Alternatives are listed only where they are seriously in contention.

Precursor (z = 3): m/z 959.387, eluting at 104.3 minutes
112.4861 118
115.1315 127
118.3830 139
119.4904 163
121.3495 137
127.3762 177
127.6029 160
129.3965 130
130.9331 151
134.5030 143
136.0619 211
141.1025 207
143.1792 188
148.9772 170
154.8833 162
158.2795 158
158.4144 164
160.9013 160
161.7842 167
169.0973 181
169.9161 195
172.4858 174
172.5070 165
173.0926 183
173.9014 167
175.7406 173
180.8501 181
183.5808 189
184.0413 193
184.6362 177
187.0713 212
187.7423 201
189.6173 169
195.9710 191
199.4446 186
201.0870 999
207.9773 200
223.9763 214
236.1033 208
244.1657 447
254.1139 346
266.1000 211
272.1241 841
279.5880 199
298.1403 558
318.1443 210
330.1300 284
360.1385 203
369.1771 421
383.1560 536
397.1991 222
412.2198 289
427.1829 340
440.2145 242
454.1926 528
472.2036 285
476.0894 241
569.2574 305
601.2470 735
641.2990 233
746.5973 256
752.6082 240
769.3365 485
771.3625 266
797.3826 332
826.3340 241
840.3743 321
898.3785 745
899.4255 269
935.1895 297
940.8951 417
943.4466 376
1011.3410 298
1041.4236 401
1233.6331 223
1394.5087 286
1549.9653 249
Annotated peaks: 244.1657 [y2] | 1011.3410 [y9] | 201.0870 [b2] | 272.1241 [b3] | 472.2036 [b5] | 601.2470 [b6] | 769.3365 [b8] | 898.3785 [b9] | 826.3340 [y8-H3PO4] | 1041.4236 [y11-H3PO4] | 940.8951 [y20-H3PO4(2+)] | 254.1139 [b3-H2O] | 383.1560 [b4-H2O] | 454.1926 [b5-H2O] | 173.0926 [a2] | 298.1403 [int. AEP] | 330.1300 [int. EAE] | 369.1771 [int. AEPA] | 427.1829 [int. EAEP] | 440.2145 [int. PSSPA] | 569.2574 [int. PAEPSS]
Possible sequences: {"EAAEAEPAEPSSPAAEAEGASAS[+79.9663]STSS[+79.9663]PK": 0.30, "EAAEAEPAEPSSPAAEAEGASASS[+79.9663]TSS[+79.9663]PK": 0.20, "EAAEAEPAEPSSPAAEAEGASASST[+79.9663]SS[+79.9663]PK": 0.05, "EAAEAEPAEPSSPAAEAEGASASSTS[+79.9663]S[+79.9663]PK": 0.05}
Measured neutral mass: 2875.139 Da

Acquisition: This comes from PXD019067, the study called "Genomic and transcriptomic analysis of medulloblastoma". Derived from Mus musculus. Primary cerebellar neural progenitor cells, trypsin digestion, phosphopeptide analysis; nano-LC (EASY-nLC 1200, PepMap C18, 260 min gradient) on Orbitrap Fusion Lumos, data-dependent HCD MS/MS, label-free; PEAKS Studio 8.5. Sample conditions: material: cerebellar neural progenitor cells (primary culture); extract: phosphopeptides. Cleavage enzyme: trypsin.